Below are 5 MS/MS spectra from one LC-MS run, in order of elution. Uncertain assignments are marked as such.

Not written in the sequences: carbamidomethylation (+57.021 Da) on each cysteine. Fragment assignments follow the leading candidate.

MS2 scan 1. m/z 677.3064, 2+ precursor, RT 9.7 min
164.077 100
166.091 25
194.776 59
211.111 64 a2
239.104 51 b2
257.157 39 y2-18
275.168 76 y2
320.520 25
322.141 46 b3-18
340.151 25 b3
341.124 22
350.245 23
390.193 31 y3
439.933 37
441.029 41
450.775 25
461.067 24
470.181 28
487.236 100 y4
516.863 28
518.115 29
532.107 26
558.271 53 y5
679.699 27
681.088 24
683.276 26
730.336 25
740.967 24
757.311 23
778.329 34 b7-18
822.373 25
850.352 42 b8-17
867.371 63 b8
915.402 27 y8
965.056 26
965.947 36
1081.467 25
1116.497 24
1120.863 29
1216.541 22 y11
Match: HTTVNENAPDQK [very high]
Explained intensity: 46%

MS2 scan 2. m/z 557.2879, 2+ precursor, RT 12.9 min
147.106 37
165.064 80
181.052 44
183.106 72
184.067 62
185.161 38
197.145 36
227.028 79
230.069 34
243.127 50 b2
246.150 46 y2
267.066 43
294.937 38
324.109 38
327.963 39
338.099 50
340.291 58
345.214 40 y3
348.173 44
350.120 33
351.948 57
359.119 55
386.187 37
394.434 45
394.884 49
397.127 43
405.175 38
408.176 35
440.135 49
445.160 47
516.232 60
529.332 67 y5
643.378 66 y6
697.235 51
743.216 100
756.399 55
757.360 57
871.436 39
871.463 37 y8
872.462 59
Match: IENNNALVAR [very high]
Explained intensity: 15%

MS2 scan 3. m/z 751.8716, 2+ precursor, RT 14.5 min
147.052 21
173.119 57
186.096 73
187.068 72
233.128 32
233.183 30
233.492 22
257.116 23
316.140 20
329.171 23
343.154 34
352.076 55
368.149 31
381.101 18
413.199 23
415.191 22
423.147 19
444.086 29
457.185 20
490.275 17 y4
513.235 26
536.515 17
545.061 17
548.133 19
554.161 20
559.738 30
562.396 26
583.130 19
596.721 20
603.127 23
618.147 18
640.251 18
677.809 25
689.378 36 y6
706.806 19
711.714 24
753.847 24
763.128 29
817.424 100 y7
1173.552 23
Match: ETVDQLQQAEITK [high]
Explained intensity: 13%

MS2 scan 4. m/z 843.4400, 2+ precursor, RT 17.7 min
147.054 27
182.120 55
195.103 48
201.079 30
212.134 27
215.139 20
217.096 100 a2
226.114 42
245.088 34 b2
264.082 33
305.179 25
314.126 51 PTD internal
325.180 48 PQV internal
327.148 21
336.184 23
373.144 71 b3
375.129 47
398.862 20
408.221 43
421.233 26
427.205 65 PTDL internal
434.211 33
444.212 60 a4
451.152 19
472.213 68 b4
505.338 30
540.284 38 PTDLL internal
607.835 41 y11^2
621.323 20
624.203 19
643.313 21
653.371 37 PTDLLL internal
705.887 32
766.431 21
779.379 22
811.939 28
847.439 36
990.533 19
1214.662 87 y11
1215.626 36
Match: M[+15.9949]PQVPTDLLLETGKK [low]

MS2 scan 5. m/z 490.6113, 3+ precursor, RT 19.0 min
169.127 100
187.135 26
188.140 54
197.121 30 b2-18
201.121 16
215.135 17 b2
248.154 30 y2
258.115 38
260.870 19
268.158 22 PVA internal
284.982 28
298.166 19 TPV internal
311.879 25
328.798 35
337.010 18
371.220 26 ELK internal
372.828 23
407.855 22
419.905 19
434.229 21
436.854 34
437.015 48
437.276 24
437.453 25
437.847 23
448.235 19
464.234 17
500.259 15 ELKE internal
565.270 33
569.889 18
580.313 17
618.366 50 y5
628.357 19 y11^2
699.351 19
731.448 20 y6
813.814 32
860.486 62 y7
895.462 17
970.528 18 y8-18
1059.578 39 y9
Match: LTPVAQELKELTK [high]
Explained intensity: 32%
Source protein: Apolipoprotein A-I (APOA1, P08250)
Residues: 142-154

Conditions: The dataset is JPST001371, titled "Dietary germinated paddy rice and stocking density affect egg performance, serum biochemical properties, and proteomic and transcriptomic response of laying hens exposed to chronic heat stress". Sampled organism(s): Gallus gallus. Laying hens under chronic cyclic heat stress were raised at low or high stocking density and fed diets with 0, 74 or 148 g/kg germinated paddy rice in a 2 × 3 factorial design. Serum was sampled at 0, 7 and 14 weeks and analysed by shotgun proteomics to find proteins responding to density and diet. Serum proteins reduced with DTT, alkylated with iodoacetamide, trypsin-digested; nanoLC on C18 (30 min gradient) coupled to Bruker impact II Q-TOF, positive-mode CID MS/MS; each sample injected in triplicate. The sample: strain: Hy-line Brown; material: serum; heat stress: chronic cyclic 27-35 °C; method: nanoLC-MS/MS Q-TOF positive mode. Digestion enzyme: trypsin.